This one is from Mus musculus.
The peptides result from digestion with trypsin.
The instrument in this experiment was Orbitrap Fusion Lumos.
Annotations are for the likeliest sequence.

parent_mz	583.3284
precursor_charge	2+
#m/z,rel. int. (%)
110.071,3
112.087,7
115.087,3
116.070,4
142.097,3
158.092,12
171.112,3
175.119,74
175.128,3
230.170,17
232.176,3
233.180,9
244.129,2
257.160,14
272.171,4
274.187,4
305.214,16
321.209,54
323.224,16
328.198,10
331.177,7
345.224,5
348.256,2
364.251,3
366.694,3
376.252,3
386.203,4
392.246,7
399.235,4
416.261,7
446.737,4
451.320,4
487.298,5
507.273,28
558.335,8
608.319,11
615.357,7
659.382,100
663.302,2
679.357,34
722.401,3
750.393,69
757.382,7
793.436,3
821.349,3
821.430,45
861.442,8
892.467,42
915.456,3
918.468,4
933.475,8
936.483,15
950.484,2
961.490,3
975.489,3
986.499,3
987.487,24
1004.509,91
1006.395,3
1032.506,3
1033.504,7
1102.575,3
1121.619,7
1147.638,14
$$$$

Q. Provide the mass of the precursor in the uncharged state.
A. It is 1164.642 Da, since (m/z − 1.00728) × 2 gives that value.

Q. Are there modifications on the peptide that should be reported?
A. Yes. To be listed: a TMTpro tag on the N-terminus.

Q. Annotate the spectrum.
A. 175.12: y1; 274.19: y2; 345.22: y3; 416.26: y4; 487.30: y5; 558.34: y6; 659.38: y7; 392.25: b1; 507.27: b2; 608.32: b3; 679.36: b4; 750.39: b5; 821.43: b6; 892.47: b7; 158.09: y1-NH3; 257.16: y2-NH3; 328.20: y3-NH3; 399.24: y4-NH3; 757.38: y8-NH3; 364.25: a1; 722.40: a5; 793.44: a6; 171.11: int AV; 244.13: int TAA; 112.09: imm(R-NH3); 305.21: whole tag

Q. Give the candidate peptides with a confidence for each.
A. [+304.2071]-SDTAAAAVR
Est. probability: 0.99
Could also be: none

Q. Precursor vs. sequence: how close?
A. m/z calculated: 583.3284. Resulting error: -0.1 ppm.